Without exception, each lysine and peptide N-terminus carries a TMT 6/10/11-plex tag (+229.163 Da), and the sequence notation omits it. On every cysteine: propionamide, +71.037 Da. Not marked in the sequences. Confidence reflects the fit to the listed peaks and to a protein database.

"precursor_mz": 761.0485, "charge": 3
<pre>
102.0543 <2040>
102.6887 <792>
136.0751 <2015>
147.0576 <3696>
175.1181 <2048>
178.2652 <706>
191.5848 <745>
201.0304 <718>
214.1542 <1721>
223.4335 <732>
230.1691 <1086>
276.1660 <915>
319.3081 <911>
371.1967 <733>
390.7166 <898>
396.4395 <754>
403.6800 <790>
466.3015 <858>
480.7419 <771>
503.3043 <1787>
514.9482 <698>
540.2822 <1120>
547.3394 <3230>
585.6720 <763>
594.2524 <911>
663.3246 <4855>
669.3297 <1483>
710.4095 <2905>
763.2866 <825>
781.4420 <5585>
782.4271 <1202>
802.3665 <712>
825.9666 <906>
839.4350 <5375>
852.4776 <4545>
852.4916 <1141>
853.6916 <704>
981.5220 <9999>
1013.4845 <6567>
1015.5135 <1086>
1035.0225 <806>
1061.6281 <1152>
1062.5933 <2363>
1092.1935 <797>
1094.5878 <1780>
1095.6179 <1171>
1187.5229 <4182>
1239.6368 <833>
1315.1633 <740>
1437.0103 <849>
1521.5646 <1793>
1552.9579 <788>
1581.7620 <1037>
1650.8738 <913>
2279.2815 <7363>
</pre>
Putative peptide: AVFYAAEICCGLEDLHR
Probability correct: 99%
Theoretical neutral mass: 2280.1234 Da; Error: +0.1 ppm; Bond coverage: 11 of 16; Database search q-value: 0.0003; Source protein: G protein-coupled receptor kinase 6 (Grk6, O70293); Protein's organism: Mus musculus; Observed mass: 2280.124 Da; Stretches of unproven order: A1-F3, G11-L12, D14-H16
Peak identities:
<pre>
102.0543 <2040> (immonium E)
102.6887 <792> (unknown)
136.0751 <2015> (immonium Y)
147.0576 <3696> (unknown)
175.1181 <2048> (y1)
178.2652 <706> (unknown)
191.5848 <745> (unknown)
201.0304 <718> (unknown)
214.1542 <1721> (unknown)
223.4335 <732> (unknown)
230.1691 <1086> (whole tag)
276.1660 <915> (unknown)
319.3081 <911> (unknown)
371.1967 <733> (unknown)
390.7166 <898> (unknown)
396.4395 <754> (unknown)
403.6800 <790> (unknown)
466.3015 <858> (unknown)
480.7419 <771> (unknown)
503.3043 <1787> (unknown)
514.9482 <698> (unknown)
540.2822 <1120> (y4)
547.3394 <3230> (b3)
585.6720 <763> (unknown)
594.2524 <911> (unknown)
663.3246 <4855> (unknown)
669.3297 <1483> (y5)
710.4095 <2905> (b4)
763.2866 <825> (unknown)
781.4420 <5585> (b5)
782.4271 <1202> (unknown)
802.3665 <712> (unknown)
825.9666 <906> (unknown)
839.4350 <5375> (y7)
852.4776 <4545> (b6)
852.4916 <1141> (unknown)
853.6916 <704> (unknown)
981.5220 <9999> (b7)
1013.4845 <6567> (y8)
1015.5135 <1086> (unknown)
1035.0225 <806> (unknown)
1061.6281 <1152> (unknown)
1062.5933 <2363> (unknown)
1092.1935 <797> (unknown)
1094.5878 <1780> (unknown)
1095.6179 <1171> (unknown)
1187.5229 <4182> (y9)
1239.6368 <833> (unknown)
1315.1633 <740> (unknown)
1437.0103 <849> (unknown)
1521.5646 <1793> (unknown)
1552.9579 <788> (unknown)
1581.7620 <1037> (unknown)
1650.8738 <913> (unknown)
2279.2815 <7363> (unknown)
</pre>

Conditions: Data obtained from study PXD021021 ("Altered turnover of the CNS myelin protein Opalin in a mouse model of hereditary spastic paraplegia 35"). Biological source: Mus musculus. enzyme=trypsin. Measurements were performed with LTQ Orbitrap Velos as the instrument. Processing: isotope clusters collapsed and converted to charge 1; other peaks left as measured.